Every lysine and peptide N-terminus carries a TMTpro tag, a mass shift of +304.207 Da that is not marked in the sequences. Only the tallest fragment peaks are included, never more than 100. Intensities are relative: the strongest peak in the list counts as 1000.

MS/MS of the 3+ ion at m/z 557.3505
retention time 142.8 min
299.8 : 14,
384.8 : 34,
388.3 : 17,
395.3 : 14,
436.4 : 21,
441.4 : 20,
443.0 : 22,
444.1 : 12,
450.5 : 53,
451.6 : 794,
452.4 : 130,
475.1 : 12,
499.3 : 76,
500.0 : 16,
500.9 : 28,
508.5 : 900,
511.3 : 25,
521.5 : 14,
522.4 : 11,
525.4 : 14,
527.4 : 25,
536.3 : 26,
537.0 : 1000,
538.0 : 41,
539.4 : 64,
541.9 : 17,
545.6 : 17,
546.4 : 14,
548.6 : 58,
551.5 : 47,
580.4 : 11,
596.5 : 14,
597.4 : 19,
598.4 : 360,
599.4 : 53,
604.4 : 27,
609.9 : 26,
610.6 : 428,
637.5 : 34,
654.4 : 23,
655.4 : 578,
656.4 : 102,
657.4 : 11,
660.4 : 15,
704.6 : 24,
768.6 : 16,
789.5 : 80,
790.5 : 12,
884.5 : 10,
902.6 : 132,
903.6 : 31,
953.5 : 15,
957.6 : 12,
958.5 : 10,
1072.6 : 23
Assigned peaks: 598.4 y_2+, 655.4 y_3+, 768.6 y_4+, 384.8 y_4++, 441.4 y_5++, 789.5 b_4+, 902.6 b_5+, 508.5 b_6++, 1072.6 b_7+, 537.0 b_7++, 610.6 b_8++, 637.5 y_3-H2O+, 443.0 b_5-H2O++, 499.3 b_6-H2O++, 451.6 b_5++ or y_1+, 599.4 y_2+ isotope, 656.4 y_3+ isotope, 790.5 b_4+ isotope, 903.6 b_5+ isotope
First choice: ELLELLGFK, 0.99
Chemical formula: C67[13C]14H134N12[15N]4O20
Monoisotopic mass: 1669.0311 Da
Backbone bonds with an ion: 5 of 8
Precursor neutral mass: 1669.030 Da

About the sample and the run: organism=Homo sapiens. Conditions of this sample: strain: HEK293T; material: cultured cells; extract: AHA-labelled newly synthesized proteins, streptavidin enrichment. Digestion of the proteins employed trypsin. Data were collected with CID fragmentation on Orbitrap Fusion Lumos. The fragment scans are low resolution (about ±0.5 m/z).